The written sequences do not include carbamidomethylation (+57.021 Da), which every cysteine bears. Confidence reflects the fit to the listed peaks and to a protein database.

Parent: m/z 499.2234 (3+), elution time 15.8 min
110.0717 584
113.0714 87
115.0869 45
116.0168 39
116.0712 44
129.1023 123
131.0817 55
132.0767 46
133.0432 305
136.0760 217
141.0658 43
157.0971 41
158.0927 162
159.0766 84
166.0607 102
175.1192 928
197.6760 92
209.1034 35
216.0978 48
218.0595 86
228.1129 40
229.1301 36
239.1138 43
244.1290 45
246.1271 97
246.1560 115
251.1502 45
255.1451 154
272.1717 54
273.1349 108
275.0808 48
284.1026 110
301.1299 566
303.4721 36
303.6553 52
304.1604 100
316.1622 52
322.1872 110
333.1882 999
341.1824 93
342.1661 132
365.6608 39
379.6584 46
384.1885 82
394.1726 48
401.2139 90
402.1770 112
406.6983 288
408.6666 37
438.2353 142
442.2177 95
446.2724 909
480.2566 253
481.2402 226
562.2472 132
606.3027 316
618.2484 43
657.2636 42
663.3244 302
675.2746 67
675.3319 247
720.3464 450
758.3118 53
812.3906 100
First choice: YHTTDGTGGCISAR - 99%
Chemical formula: C60H94N20O23S | Theoretical neutral mass: 1494.6521 Da | Explained intensity: 67% | Bonds covered: 11 of 13 | From protein: Mucin-5AC (MUC5AC, P98088) | Protein positions: 1291-1304 | Neutral mass: 1494.648 Da | Residues the ladder does not order: Y1-H2, T4-D5
Matched peaks:
110.0717 584 Imm-H
113.0714 87 unknown
115.0869 45 unknown
116.0168 39 unknown
116.0712 44 unknown
129.1023 123 unknown
131.0817 55 internal GT-CO
132.0767 46 unknown
133.0432 305 Imm-C(cam)
136.0760 217 Imm-Y
141.0658 43 internal GT-H2O
157.0971 41 unknown
158.0927 162 y(1)-NH3
159.0766 84 internal GT
166.0607 102 unknown
175.1192 928 y(1)
197.6760 92 unknown
209.1034 35 unknown
216.0978 48 internal GTG
218.0595 86 internal GC
228.1129 40 unknown
229.1301 36 y(2)-NH3
239.1138 43 internal HT
244.1290 45 unknown
246.1271 97 unknown
246.1560 115 y(2)
251.1502 45 unknown
255.1451 154 unknown
272.1717 54 unknown
273.1349 108 a(2)
275.0808 48 internal GGC
284.1026 110 unknown
301.1299 566 b(2)
303.4721 36 unknown
303.6553 52 y(5)++
304.1604 100 unknown
316.1622 52 y(3)-NH3
322.1872 110 unknown
333.1882 999 y(3)
341.1824 93 unknown
342.1661 132 unknown
365.6608 39 unknown
379.6584 46 b(7)-H2O++
384.1885 82 unknown
394.1726 48 unknown
401.2139 90 unknown
402.1770 112 b(3)
406.6983 288 unknown
408.6666 37 unknown
438.2353 142 unknown
442.2177 95 unknown
446.2724 909 y(4)
480.2566 253 unknown
481.2402 226 unknown
562.2472 132 unknown
606.3027 316 y(5)
618.2484 43 b(5)
657.2636 42 b(6)-H2O
663.3244 302 y(6)
675.2746 67 b(6)
675.3319 247 unknown
720.3464 450 y(7)
758.3118 53 b(7)-H2O
812.3906 100 unknown

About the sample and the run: The sample comes from Homo sapiens. The sample: material: sputum. The proteins underwent trypsin digestion. Acquisition instrument: Q Exactive HF.